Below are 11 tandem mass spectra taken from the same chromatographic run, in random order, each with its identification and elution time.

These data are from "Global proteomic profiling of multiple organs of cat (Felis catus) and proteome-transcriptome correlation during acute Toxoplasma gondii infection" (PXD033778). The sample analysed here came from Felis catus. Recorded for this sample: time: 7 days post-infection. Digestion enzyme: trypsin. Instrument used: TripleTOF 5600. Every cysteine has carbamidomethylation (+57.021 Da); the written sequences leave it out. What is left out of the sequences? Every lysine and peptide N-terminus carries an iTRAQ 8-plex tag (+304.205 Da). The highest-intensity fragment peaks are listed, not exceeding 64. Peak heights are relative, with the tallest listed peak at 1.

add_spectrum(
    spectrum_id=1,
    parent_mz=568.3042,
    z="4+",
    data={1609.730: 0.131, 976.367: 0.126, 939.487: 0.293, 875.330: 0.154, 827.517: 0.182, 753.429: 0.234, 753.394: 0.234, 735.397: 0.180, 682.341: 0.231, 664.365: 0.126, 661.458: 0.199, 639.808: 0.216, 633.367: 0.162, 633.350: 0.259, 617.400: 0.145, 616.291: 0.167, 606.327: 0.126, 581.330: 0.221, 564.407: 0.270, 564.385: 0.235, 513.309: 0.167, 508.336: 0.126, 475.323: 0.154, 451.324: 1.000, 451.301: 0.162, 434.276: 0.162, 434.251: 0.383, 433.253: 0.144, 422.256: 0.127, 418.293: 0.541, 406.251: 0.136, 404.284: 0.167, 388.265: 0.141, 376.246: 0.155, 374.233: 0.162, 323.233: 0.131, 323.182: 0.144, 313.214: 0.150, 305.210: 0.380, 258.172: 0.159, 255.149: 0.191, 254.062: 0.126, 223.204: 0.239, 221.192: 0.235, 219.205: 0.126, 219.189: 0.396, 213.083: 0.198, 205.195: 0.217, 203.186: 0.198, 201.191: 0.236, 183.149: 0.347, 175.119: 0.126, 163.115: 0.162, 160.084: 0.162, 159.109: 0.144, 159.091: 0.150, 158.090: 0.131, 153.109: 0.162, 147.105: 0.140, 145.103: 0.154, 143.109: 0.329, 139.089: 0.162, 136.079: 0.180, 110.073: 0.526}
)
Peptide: EFTAWHSDTETPLK
Confidence: 99%
Runners-up: none
Ion assignments: 110.073: immonium H | 159.091: immonium W | 434.251: b1 | 451.324: y1 | 564.407: y2 | 581.330: b2 | 639.808: b8++ | 661.458: y3 | 664.365: b3-H2O | 735.397: b4-H2O | 753.394: b4 | 939.487: b5 | 1609.730: b11
Eluted at 32.9 min

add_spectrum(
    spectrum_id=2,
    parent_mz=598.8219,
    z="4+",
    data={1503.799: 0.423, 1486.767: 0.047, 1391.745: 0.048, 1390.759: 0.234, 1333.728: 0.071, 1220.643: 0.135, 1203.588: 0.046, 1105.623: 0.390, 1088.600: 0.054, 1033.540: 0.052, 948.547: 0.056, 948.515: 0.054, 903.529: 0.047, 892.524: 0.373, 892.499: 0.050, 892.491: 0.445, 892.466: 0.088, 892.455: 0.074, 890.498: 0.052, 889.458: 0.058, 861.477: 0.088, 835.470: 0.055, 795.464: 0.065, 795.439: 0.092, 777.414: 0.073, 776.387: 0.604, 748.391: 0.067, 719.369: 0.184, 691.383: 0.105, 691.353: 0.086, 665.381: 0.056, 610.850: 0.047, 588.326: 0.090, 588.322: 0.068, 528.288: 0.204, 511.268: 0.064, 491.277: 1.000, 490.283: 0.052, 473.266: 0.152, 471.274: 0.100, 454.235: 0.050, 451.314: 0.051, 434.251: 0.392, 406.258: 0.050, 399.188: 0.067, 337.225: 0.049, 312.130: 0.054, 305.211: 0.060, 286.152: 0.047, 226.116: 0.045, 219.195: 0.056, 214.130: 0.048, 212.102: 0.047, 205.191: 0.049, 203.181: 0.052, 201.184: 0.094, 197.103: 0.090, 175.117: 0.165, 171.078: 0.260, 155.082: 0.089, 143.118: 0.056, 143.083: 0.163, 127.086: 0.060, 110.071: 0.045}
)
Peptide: EGPMGLP[Oxidation]GIDGRPGPIGPAGAR
Confidence: 99%
Runners-up: none
Ion assignments: 127.086: GP-CO internal | 143.083: P[Oxidation]G-CO internal | 155.082: GP internal | 171.078: P[Oxidation]G internal | 175.117: y1 | 214.130: GR internal | 226.116: GPA internal | 286.152: y3-NH3 | 305.211: tag ion | 399.188: P[Oxidation]GID internal | 406.258: a1 | 434.251: b1 | 454.235: y5-NH3 | 471.274: y5 | 473.266: b2-H2O | 491.277: b2 | 511.268: y6-NH3 | 528.288: y6 | 588.326: b3 | 719.369: b4 | 748.391: a5 | 776.387: b5 | 795.439: y9 | 861.477: a6 | 889.458: b6 | 892.499: y10 | 1088.600: y12-NH3 | 1105.623: y12 | 1220.643: y13 | 1333.728: y14 | 1390.759: y15 | 1486.767: y16-NH3 | 1503.799: y16
Eluted at 33.6 min

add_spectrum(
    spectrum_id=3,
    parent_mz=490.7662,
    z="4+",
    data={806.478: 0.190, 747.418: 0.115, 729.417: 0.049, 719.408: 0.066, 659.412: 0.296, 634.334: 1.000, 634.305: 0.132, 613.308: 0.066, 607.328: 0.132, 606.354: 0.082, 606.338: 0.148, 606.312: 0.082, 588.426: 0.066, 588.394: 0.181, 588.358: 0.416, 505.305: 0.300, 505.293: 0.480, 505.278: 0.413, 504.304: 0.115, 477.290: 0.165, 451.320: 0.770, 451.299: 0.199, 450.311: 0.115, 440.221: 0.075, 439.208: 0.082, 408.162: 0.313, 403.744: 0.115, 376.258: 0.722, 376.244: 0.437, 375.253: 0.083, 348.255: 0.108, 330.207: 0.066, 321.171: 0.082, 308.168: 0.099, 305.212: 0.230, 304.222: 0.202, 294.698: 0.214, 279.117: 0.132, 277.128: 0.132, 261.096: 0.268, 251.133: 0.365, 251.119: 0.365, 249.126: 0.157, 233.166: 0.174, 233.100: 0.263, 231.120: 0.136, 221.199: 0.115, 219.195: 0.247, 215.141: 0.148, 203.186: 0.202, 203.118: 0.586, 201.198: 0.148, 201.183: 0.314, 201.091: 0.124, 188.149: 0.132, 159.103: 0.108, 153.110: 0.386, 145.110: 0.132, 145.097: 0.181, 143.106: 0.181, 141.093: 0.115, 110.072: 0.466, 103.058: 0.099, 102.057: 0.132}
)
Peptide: AEELFMEFAHK
Confidence: 99%
Runners-up: none
Ion assignments: 110.072: immonium H | 305.212: tag ion | 330.207: y3++ | 348.255: a1 | 376.244: b1 | 403.744: y4++ | 451.320: y1 | 477.290: a2 | 505.293: b2 | 606.338: a3 | 607.328: y7++ | 634.334: b3 | 659.412: y3 | 729.417: b4-H2O | 747.418: b4 | 806.478: y4
Eluted at 47.9 min

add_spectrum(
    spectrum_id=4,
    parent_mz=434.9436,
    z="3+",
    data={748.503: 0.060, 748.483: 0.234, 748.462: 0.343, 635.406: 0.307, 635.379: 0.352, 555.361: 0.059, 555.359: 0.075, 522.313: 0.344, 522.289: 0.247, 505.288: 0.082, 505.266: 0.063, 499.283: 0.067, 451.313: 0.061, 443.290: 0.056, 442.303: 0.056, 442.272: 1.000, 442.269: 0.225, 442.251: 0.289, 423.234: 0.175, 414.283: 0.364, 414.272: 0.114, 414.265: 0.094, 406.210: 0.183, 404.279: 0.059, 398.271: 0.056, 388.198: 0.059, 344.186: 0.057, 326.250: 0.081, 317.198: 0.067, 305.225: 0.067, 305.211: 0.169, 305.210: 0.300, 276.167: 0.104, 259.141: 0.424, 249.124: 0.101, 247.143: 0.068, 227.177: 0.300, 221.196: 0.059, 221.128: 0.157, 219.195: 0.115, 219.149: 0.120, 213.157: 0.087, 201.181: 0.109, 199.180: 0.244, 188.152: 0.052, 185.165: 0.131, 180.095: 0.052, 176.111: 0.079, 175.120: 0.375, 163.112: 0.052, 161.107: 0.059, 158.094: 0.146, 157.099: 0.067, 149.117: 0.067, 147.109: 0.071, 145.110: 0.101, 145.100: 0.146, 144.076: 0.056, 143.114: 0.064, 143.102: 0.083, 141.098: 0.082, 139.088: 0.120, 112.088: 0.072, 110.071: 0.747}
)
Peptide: HIIIVFTR
Confidence: 99%
Runners-up: none
Ion assignments: 110.071: immonium H | 112.088: immonium R-NH3 | 158.094: y1-NH3 | 175.120: y1 | 199.180: II-CO internal | 219.149: VF-CO internal | 221.128: FT-CO internal | 227.177: II internal | 247.143: VF internal | 249.124: FT internal | 259.141: y2-NH3 | 276.167: y2 | 305.211: tag ion | 406.210: y3-NH3 | 414.272: a1 | 423.234: y3 | 442.272: b1 | 522.313: y4 | 555.359: b2 | 635.379: y5 | 748.462: y6
Eluted at 34.4 min

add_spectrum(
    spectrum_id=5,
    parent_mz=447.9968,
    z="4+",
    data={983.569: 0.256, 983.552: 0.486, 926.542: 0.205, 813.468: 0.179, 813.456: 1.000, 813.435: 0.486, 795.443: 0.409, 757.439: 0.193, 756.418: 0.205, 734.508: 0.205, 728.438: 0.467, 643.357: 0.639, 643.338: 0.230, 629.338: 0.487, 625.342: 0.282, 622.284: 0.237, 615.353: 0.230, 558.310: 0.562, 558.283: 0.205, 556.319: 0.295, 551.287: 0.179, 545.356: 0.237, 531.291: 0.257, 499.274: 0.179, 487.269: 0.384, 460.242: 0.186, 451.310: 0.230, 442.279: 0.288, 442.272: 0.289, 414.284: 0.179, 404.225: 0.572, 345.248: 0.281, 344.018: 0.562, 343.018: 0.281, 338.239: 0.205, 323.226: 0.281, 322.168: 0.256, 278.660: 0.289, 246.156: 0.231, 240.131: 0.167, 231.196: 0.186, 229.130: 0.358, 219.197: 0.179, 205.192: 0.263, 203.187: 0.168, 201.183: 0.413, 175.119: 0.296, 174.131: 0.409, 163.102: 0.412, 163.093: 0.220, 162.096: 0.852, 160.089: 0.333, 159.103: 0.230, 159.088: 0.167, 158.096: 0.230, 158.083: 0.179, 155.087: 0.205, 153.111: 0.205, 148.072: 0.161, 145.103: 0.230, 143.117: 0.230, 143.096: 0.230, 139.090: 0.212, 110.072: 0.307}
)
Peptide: HGGSLGLGLAAM[Oxidation]GTAR
Confidence: 99%
Runners-up: none
Ion assignments: 110.072: immonium H | 175.119: y1 | 229.130: y2-NH3 | 246.156: y2 | 278.660: b3++ | 404.225: y4 | 414.284: a1 | 442.272: b1 | 556.319: b3 | 615.353: a4 | 625.342: b4-H2O | 629.338: y7-CH4SO | 643.338: b4 | 728.438: a5 | 756.418: b5 | 795.443: b6-H2O | 813.456: b6 | 926.542: b7 | 983.552: b8
Eluted at 25.9 min

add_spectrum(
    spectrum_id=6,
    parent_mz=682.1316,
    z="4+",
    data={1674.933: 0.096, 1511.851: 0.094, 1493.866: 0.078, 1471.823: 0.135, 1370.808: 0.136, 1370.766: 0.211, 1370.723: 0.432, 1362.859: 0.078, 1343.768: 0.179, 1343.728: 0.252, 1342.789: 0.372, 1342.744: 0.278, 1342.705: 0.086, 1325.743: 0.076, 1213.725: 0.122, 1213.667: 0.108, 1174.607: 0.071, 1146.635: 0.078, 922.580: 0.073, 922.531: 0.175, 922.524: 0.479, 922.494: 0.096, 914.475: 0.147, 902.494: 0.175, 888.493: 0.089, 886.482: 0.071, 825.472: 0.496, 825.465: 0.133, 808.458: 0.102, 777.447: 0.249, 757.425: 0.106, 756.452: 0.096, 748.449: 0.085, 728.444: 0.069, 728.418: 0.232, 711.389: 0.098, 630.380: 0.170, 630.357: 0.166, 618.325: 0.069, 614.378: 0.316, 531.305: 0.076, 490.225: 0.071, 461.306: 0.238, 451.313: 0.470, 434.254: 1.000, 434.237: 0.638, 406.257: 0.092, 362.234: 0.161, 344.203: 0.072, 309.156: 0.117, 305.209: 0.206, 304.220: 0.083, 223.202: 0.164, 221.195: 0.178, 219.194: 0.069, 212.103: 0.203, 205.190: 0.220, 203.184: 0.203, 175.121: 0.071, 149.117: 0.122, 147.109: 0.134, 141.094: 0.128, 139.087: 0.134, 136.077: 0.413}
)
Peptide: EPVFIPRPGITYEPPNYK
Confidence: 99%
Runners-up: none
Ion assignments: 136.077: immonium Y | 305.209: tag ion | 309.156: PPN internal | 406.257: a1 | 434.254: b1 | 451.313: y1 | 531.305: b2 | 614.378: y2 | 630.380: b3 | 711.389: y3-NH3 | 728.418: y3 | 756.452: b11++ | 777.447: b4 | 808.458: y4-NH3 | 825.472: y4 | 902.494: b13++ | 922.531: y5 | 1146.635: y17++ | 1493.866: b11-H2O | 1674.933: b12
Eluted at 36.7 min

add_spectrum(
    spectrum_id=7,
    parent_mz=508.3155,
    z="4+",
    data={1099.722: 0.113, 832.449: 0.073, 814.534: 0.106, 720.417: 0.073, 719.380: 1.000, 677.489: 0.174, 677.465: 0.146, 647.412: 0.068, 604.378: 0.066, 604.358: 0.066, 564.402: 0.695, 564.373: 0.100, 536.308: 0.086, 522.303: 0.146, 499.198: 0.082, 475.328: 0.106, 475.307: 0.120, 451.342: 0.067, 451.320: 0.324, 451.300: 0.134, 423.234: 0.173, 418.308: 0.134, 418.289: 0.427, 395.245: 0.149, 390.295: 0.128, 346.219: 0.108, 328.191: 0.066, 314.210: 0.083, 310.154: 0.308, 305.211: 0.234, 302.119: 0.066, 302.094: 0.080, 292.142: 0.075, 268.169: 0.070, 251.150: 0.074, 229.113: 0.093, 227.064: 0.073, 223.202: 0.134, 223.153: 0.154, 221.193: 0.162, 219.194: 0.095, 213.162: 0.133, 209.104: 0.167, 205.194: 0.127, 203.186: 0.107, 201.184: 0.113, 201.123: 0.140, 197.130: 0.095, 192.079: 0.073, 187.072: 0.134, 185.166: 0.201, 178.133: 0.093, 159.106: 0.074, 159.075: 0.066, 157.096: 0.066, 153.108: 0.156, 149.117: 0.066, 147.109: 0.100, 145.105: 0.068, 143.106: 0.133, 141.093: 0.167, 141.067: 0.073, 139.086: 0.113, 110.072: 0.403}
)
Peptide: IGEDIVITAHILK
Confidence: 99%
Runners-up: none
Ion assignments: 110.072: immonium H | 305.211: tag ion | 390.295: a1 | 418.289: b1 | 423.234: ITAH internal | 451.320: y1 | 564.402: y2 | 604.358: b3 | 677.489: y3 | 719.380: b4 | 814.534: y4 | 1099.722: y7
Eluted at 46.0 min

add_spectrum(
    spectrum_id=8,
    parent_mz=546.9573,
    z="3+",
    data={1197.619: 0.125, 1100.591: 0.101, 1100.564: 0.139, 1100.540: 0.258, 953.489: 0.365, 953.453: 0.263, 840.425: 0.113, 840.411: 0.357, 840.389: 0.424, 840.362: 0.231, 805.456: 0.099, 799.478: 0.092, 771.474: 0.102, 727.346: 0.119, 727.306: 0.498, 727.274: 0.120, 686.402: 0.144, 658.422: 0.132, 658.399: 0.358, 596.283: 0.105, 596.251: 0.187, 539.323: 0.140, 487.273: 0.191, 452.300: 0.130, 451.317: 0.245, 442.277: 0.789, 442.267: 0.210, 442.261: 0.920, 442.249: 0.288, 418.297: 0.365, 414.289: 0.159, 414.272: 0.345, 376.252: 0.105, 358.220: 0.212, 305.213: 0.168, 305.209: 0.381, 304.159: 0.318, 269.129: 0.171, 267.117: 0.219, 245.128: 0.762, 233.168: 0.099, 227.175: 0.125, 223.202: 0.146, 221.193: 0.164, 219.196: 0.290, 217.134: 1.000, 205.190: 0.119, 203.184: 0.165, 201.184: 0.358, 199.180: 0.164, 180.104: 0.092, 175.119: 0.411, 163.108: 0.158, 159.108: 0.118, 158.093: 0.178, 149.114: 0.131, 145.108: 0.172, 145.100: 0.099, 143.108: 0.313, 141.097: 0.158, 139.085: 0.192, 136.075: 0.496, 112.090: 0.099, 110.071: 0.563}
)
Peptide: HPFILMYEER
Confidence: 99%
Runners-up: none
Ion assignments: 110.071: immonium H | 136.075: immonium Y | 158.093: y1-NH3 | 175.119: y1 | 304.159: y2 | 305.213: tag ion | 414.272: a1 | 442.267: b1 | 539.323: b2 | 658.399: a3 | 686.402: b3 | 727.306: y5 | 799.478: b4 | 840.389: y6 | 953.489: y7 | 1100.540: y8 | 1197.619: y9
Eluted at 36.3 min

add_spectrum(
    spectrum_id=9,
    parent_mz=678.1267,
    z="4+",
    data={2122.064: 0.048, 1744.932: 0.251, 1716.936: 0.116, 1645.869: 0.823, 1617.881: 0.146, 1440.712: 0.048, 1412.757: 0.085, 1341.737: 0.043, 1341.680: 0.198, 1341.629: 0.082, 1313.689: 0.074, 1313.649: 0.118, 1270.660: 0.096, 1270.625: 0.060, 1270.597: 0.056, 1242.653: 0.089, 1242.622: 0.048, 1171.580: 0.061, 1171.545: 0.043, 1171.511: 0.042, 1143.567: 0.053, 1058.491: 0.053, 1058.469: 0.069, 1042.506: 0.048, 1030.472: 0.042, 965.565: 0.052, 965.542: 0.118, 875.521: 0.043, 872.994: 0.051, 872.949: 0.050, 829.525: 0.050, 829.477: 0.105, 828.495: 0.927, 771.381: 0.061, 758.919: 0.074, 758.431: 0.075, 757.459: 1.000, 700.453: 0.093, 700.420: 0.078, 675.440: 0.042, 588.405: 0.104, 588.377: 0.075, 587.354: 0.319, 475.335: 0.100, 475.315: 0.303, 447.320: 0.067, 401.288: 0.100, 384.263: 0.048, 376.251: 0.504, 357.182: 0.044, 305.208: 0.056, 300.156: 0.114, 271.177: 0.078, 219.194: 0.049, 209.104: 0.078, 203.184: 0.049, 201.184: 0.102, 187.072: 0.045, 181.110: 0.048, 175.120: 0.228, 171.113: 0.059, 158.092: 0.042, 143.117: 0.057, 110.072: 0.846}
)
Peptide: AVLSAEQLRDEEVHAGLGELLR
Confidence: 99%
Runners-up: none
Ion assignments: 110.072: immonium H | 143.117: GL-CO internal | 158.092: y1-NH3 | 171.113: GL internal | 175.120: y1 | 181.110: HA-CO internal | 187.072: GE internal | 209.104: HA internal | 271.177: y2-NH3 | 300.156: LGE internal | 376.251: b1 | 384.263: y3-NH3 | 401.288: y3 | 447.320: a2 | 475.315: b2 | 587.354: y5 | 588.405: b3 | 675.440: b4 | 757.459: y7 | 758.919: b11++ | 828.495: y8 | 875.521: b6 | 965.542: y9 | 1617.881: a12 | 1645.869: b12 | 1744.932: b13 | 2122.064: y19
Eluted at 44.2 min

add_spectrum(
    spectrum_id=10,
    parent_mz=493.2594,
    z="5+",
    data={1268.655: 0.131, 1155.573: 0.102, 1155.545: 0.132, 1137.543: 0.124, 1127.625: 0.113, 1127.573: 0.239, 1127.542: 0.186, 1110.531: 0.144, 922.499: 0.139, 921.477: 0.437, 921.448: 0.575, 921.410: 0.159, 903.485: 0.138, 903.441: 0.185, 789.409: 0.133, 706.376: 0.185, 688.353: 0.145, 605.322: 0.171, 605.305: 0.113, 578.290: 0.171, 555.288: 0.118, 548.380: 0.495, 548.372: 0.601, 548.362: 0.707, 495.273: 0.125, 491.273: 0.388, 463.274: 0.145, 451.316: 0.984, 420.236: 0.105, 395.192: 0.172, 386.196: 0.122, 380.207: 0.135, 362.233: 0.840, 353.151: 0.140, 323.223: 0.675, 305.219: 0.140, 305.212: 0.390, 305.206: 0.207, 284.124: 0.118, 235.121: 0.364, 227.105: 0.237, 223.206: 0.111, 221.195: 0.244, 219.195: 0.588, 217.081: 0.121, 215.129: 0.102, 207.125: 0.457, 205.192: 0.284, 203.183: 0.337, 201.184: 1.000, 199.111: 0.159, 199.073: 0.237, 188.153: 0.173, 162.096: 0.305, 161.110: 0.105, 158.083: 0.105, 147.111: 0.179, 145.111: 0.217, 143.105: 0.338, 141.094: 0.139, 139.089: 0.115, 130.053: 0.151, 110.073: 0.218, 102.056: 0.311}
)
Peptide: GEGGTTNPHIFPEGSEPK
Confidence: 99%
Runners-up: none
Ion assignments: 102.056: immonium E | 110.073: immonium H | 284.124: PEG internal | 305.212: tag ion | 362.233: b1 | 451.316: y1 | 463.274: a2 | 491.273: b2 | 495.273: PHIF internal | 548.372: y2 | 578.290: b9++ | 605.322: b4 | 688.353: b5-H2O | 706.376: b5 | 789.409: b6-H2O | 903.441: b7-H2O | 921.448: b7 | 1127.573: a9 | 1137.543: b9-H2O | 1155.573: b9 | 1268.655: b10
Eluted at 25.6 min

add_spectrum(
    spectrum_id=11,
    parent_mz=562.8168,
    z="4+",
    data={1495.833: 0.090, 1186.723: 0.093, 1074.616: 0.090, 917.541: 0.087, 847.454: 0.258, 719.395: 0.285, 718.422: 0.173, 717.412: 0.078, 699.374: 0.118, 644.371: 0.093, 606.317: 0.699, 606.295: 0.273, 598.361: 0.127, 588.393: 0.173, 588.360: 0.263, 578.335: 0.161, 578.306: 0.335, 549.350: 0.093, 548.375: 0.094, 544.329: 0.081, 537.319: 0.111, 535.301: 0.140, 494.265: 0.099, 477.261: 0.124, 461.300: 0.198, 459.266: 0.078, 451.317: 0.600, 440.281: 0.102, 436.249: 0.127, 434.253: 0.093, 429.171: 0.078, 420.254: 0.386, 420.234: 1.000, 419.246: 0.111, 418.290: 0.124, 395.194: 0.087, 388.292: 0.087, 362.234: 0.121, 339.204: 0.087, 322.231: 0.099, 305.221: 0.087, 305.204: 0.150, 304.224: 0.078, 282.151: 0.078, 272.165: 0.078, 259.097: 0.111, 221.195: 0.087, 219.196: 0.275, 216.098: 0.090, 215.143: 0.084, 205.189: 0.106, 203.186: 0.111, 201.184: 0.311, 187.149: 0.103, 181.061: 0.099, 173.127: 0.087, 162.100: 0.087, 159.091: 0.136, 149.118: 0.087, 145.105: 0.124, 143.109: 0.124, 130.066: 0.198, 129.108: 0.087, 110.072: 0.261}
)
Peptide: DWIQNTLGVSLEHK
Confidence: 99%
Runners-up: none
Ion assignments: 110.072: immonium H | 159.091: immonium W | 420.234: b1 | 451.317: y1 | 459.266: y5++ | 537.319: y7++ | 578.335: a2 | 588.360: y2 | 606.317: b2 | 644.371: y9++ | 717.412: y3 | 719.395: b3 | 847.454: b4 | 917.541: y5 | 1186.723: y8
Eluted at 41.7 min